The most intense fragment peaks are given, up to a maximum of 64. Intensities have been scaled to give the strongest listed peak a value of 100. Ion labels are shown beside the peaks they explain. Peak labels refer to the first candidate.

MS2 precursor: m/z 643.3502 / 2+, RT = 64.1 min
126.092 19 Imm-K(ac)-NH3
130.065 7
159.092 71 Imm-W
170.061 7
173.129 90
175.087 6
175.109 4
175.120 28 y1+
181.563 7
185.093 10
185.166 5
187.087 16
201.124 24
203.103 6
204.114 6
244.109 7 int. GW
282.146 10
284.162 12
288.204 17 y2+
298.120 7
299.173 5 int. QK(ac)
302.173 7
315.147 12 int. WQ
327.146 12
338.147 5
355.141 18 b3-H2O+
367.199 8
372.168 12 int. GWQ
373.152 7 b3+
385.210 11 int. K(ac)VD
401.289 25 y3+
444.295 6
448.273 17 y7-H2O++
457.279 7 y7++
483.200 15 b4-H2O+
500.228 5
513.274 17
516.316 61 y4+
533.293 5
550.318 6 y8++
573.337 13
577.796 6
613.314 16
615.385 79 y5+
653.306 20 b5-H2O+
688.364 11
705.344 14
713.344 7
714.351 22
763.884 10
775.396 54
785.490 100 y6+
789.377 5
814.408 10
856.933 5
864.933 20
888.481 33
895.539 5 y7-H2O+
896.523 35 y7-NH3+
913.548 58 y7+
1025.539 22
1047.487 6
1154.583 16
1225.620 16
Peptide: EGWQK(ac)VDILR (confidence 99%)
Mods: acetylation on K5; Precursor error: +2.5 ppm; Share of listed intensity explained: 53%; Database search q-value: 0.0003; Source protein: Probable alpha-1,6-mannosyltransferase MNN10 (MNN10, P50108); Protein's organism: Saccharomyces cerevisiae; Neutral mass: 1284.686 Da

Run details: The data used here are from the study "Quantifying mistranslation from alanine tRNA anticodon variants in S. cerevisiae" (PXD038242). Source organism: Saccharomyces cerevisiae. Experimental condition: material: cells; medium: medium lacking leucine and uracil. The protease used was trypsin. Instrument: Orbitrap Eclipse, HCD.